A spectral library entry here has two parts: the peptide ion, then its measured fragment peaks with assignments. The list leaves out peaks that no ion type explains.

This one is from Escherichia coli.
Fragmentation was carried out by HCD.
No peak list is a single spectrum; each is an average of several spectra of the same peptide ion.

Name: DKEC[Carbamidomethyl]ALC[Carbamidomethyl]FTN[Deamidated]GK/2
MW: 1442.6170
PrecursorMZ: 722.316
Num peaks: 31
120.081 157 immonium F
129.102 999 y1-18
130.086 142 y1-17
133.043 75 immonium C(cam)
147.113 198 y1
186.124 96 y2-18
204.134 565 y2
226.118 339 b2-18
227.103 49 b2-17
232.075 67 internal C[Carbamidomethyl]A
244.129 181 b2
272.070 52 internal EC[Carbamidomethyl]-18
274.122 55 internal LC[Carbamidomethyl]
290.080 51 internal EC[Carbamidomethyl]
301.151 71 y3-18
319.162 369 y3
343.107 96 internal EC[Carbamidomethyl]A-18
355.161 133 b3-18
361.117 75 internal EC[Carbamidomethyl]A
373.172 166 b3
402.198 81 y4-18
420.209 206 y4
567.278 136 y5
664.802 49 y11(2+)
717.322 55 b6
727.307 176 y6
840.389 108 y7
911.427 113 y8
1071.464 205 y9
1182.490 56 y10-18
1200.503 135 y10
Probability correct: 0.99

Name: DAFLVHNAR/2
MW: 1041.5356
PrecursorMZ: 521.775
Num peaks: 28
110.072 148 immonium H
120.081 999 immonium F
158.092 44 y1-17
159.076 218 a2
175.119 195 y1
187.071 229 b2
191.117 22 internal AF-28
219.113 34 internal AF
233.165 96 internal FL-28
237.134 27 internal VH
246.156 41 y2
249.133 169 y4(2+)
252.109 26 internal HN
261.159 82 internal FL
298.667 132 y5(2+)
334.139 482 b3
343.171 30 y3-17
355.209 134 y6(2+)
360.198 163 y3
428.743 188 y7(2+)
447.224 98 b4
464.261 50 y8(2+)
480.232 48 y4-17
497.258 655 y4
579.300 28 y5-17
596.326 689 y5
709.410 428 y6
856.478 137 y7
Probability correct: 0.99

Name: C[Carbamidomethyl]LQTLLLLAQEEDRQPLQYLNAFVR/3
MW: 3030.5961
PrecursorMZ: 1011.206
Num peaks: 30
211.144 70 internal PL
212.103 110 internal QT-18
215.139 115 internal TL
227.176 64 internal LL
230.114 98 internal QT
242.150 77 internal LQ
246.128 999 a2
274.122 437 b2
402.181 392 b3
485.218 241 b4-18
503.228 173 b4
598.302 180 b5-18
599.297 70 b5-18 M+1
616.312 134 b5
711.385 92 b6-18
729.397 133 b6
752.924 421 y12(2+)
810.435 125 y13(2+)
874.957 106 y14(2+)
882.483 130 y7
939.479 133 y15(2+)
994.502 95 y16-18(2+)
1003.510 260 y16(2+)
1039.028 739 y17(2+)
1095.572 742 y18(2+)
1152.116 785 y19(2+)
1208.659 917 y20(2+)
1220.677 220 y10
1265.199 358 y21(2+)
1315.720 511 y22(2+)
Probability correct: 0.99